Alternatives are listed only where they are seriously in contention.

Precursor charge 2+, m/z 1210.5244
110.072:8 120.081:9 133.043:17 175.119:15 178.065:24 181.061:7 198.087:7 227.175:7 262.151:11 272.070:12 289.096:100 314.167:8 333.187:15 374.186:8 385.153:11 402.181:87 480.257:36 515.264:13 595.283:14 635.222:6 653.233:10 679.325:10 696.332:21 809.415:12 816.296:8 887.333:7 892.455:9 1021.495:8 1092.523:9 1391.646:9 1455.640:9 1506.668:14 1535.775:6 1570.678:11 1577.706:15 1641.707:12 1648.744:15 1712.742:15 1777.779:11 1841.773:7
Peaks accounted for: 175.119 = y1 +R; 262.151 = y2 +S; 333.187 = y3 +A; 480.257 = y4 +F; 595.283 = y5 +D; 696.332 = y6 +T; 809.415 = y7 +L; 289.096 = b2 +C[Carbamidomethyl]Q; 402.181 = b3 +L; 515.264 = b4 +L; 892.455 = y8-CH4SO; 1021.495 = y9-CH4SO; 1455.640 = y13-CH4SO; 1570.678 = y14-CH4SO; 1641.707 = y15-CH4SO; 1712.742 = y16-CH4SO; 272.070 = b2-NH3; 385.153 = b3-NH3; 133.043 = a1; 374.186 = a3; 227.175 = internal LL; 120.081 = imm F
Call: C[Carbamidomethyl]QLLEAADDM[Oxidation]TAEM[Oxidation]LTDFASR
Chance of being right: 0.99
PTMs: carbamidomethylation on C1, oxidation on M10 and oxidation on M14; Formula: C98H158N26O39S3; Error: +0.0 ppm; Cleavages seen: 10 of 20; Protein match: Insulin-degrading enzyme (LOC118278737, A0A9R0E5S9); Residues: 687-707; Species: Spodoptera frugiperda; Observed mass: 2419.034 Da

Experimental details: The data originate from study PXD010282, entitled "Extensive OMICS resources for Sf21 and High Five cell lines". The study covers Spodoptera frugiperda and Trichoplusia ni. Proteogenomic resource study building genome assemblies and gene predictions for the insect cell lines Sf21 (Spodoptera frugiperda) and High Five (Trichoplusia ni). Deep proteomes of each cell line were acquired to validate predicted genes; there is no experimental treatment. Peptides were generated by digestion with trypsin. Fragment peaks have been charge-reduced to 1+ wherever their charge could be determined.